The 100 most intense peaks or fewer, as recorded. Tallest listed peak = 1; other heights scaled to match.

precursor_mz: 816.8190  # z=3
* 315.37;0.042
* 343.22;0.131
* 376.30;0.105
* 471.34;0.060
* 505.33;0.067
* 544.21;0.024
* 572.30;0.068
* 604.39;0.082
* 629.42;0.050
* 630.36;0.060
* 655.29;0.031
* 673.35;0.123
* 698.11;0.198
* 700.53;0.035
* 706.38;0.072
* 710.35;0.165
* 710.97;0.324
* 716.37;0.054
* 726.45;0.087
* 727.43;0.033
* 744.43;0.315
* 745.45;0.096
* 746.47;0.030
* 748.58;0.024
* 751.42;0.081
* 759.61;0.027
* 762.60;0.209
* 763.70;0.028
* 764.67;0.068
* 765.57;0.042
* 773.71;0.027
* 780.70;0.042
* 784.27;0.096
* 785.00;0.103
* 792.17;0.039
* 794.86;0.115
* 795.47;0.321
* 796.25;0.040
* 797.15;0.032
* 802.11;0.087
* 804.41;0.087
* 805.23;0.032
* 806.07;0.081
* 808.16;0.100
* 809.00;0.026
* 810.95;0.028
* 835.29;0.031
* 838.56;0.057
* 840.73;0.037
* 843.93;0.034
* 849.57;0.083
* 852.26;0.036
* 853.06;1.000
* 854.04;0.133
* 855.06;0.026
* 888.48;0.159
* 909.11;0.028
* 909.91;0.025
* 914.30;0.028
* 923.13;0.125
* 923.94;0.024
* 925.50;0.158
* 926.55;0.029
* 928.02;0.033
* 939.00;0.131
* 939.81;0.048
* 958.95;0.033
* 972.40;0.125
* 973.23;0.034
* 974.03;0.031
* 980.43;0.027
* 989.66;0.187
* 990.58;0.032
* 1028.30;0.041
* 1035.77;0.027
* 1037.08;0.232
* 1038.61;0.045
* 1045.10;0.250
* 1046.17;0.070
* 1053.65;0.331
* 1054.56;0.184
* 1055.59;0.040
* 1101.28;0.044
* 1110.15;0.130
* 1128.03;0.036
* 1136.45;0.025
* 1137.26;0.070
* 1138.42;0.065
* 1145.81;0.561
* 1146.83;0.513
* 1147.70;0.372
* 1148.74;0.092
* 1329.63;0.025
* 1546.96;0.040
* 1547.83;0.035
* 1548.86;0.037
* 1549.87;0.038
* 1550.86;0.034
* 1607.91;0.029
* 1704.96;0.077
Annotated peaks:
376.30  y1 +K[TMT6plex]
505.33  y2 +E
604.39  y3 +V
751.42  y4 +F
838.56  y5 +S
925.50  y6 +S
1054.56  y7 +E
706.38  y8^2+ +K[TMT6plex]
1607.91  y10 +PV
804.41  y10^2+
1704.96  y11 +P
853.06  y11^2+
888.48  y12^2+ +A
939.00  y13^2+ +T
989.66  y14^2+ +T
1053.65  y15^2+ +Q
343.22  b1 +[TMT6plex]-I
471.34  b2 +Q
572.30  b3 +T
673.35  b4 +T
744.43  b5 +A
698.11  b9^2+
762.60  b10^2+ +E
806.07  b11^2+ +S
849.57  b12^2+ +S
923.13  b13^2+ +F
972.40  b14^2+ +V
1037.08  b15^2+ +E
795.47  y10-H2O^2+
726.45  b5-H2O
745.45  b5 isotope
926.55  y6 isotope
1055.59  y7 isotope
Candidate: [TMT6plex]-IQTTAPPVK[TMT6plex]ESSFVEK[TMT6plex]
Probability correct: 0.99
Could also be: -
Calculated mass: 2447.4244 Da | Intensity explained: 51% | Backbone bonds with an ion: 14 of 15 | Neutral mass: 2447.435 Da

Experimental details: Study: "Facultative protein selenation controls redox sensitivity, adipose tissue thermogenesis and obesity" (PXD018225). Organism of origin: Mus musculus. The proteins were cleaved with trypsin. Mass spectrometer: LTQ Orbitrap Velos. Fragmentation method: CID. MS2 resolution: low (0.5 m/z tolerance).